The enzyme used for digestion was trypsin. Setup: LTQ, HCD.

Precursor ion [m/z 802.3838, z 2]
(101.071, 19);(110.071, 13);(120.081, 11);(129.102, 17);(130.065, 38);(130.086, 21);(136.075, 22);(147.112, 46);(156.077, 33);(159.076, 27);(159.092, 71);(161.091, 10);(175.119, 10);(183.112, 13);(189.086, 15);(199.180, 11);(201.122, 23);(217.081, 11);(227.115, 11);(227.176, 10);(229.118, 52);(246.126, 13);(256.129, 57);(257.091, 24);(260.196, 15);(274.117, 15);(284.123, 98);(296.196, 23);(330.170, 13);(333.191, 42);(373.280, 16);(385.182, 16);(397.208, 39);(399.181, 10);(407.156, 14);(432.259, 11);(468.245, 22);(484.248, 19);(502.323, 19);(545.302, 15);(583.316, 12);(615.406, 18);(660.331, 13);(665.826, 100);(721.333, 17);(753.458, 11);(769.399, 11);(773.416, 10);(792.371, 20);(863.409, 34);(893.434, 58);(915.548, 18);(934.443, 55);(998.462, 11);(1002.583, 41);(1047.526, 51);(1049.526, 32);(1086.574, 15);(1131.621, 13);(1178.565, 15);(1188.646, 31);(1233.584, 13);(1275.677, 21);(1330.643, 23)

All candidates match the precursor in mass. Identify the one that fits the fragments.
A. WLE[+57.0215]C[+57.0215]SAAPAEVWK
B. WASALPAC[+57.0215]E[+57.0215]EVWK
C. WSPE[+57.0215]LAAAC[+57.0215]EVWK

Best fit: C
b and y ions matched: 3 for A, 3 for B and 12 for C.

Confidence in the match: 90%
Interpreted peaks: {"y1-18": 129.10, "y1-17": 130.09, "y1": 147.11, "immonium W": 159.09, "a2": 246.13, "b2": 274.12, "y2": 333.19, "internal PE[+57.0215]L": 397.21, "y3": 432.26, "internal PE[+57.0215]LA": 468.25, "y11^2": 665.83, "y5": 721.33, "y6": 792.37, "y7": 863.41, "y8": 934.44, "y9": 1047.53, "y10": 1233.58, "y11": 1330.64}